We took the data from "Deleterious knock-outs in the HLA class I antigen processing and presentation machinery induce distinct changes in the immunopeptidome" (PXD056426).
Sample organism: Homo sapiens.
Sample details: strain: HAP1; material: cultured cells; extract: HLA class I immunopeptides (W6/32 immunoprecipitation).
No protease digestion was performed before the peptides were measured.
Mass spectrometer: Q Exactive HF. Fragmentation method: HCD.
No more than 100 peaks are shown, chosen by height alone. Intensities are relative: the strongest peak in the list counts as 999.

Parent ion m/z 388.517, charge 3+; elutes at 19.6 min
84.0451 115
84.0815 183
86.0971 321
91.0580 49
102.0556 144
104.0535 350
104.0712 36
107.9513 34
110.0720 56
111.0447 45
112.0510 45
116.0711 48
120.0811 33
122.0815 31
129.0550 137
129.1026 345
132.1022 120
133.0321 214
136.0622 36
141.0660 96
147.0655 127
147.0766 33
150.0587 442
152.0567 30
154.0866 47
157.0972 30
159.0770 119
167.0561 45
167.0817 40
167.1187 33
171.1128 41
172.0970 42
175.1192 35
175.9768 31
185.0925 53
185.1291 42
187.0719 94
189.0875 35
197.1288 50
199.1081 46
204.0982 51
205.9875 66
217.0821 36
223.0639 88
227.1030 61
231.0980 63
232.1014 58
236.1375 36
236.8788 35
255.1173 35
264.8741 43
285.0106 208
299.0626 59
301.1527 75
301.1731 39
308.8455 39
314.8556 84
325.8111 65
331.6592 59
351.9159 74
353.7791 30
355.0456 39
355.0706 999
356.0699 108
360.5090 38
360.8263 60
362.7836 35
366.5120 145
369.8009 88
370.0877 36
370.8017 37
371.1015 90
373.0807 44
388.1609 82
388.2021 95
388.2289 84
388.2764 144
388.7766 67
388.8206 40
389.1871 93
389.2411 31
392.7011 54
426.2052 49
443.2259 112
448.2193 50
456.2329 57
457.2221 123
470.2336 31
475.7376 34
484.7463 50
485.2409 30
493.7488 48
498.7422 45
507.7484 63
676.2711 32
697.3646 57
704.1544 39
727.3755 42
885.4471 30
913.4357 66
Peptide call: GEKRPESETM
Confidence in the match: 99%
Calculated monoisotopic mass: 1162.5288 Da
Explained intensity: 23%
Bonds covered: 6 of 9
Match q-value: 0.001
Order not fixed by the main ion series: G1-E2, K3-R4, P5-E6
Annotated peaks: 150.0587 = y1; 187.0719 = b2; 236.1375 = b4^2+; 697.3646 = b6; 392.7011 = b7^2+; 913.4357 = b8; 457.2221 = b8^2+; 507.7484 = b9^2+; 448.2193 = b8-H2O^2+; 498.7422 = b9-H2O^2+; 159.0770 = a2; 885.4471 = a8; 84.0451 = E-H2O immonium; 84.0815 = K-NH3 immonium; 102.0556 = E immonium; 104.0535 = M immonium